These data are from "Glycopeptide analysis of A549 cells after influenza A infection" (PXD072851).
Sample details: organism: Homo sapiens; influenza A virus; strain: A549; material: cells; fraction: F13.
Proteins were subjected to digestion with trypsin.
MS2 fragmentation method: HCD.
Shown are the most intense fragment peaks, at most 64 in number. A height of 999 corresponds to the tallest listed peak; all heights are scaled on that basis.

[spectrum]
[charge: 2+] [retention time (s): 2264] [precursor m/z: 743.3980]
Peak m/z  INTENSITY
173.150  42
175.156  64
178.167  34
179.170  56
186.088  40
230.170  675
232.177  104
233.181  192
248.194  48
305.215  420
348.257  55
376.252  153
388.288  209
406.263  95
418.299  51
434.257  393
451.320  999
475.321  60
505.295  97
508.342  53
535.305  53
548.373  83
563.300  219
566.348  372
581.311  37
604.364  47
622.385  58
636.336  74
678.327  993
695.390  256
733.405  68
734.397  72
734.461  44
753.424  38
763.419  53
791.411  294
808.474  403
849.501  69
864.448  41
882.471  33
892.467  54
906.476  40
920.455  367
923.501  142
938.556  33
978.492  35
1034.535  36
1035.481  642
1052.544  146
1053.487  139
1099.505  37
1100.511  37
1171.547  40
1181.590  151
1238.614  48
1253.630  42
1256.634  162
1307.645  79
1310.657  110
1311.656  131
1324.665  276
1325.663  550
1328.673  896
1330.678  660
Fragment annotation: 451.320 y(1), 566.348 y(2), 695.390 y(3), 808.474 y(4), 923.501 y(5), 1052.544 y(6), 434.257 b(1), 563.300 b(2), 678.327 b(3), 791.411 b(4), 920.455 b(5), 1035.481 b(6), 906.476 y(5)-17, 1034.535 y(6)-18, 406.263 a(1), 535.305 a(2), 763.419 a(4), 734.397 precursor-18^2+, 305.215 cleaved tag
Candidates, best first:
- [TMTpro]-EEDLEDK[TMTpro] (prob. 0.99)
Modifications: a TMTpro tag on the N-terminus and a TMTpro tag on K7
Molecular formula: C51[13C]14H106N10[15N]4O24
Intensity explained: 50%
Bond coverage: 6 of 6
Taxon: Homo sapiens
Likely interfering peptide: [TMTpro]-AVEEMNGK[TMTpro], charge 2, m/z 743.42; its peaks: 475.321 b(2), 508.342 y(2), 604.364 b(3), 622.385 y(3), 733.405 b(4), 753.424 y(4), 864.448 b(5), 882.471 y(5), 978.492 b(6)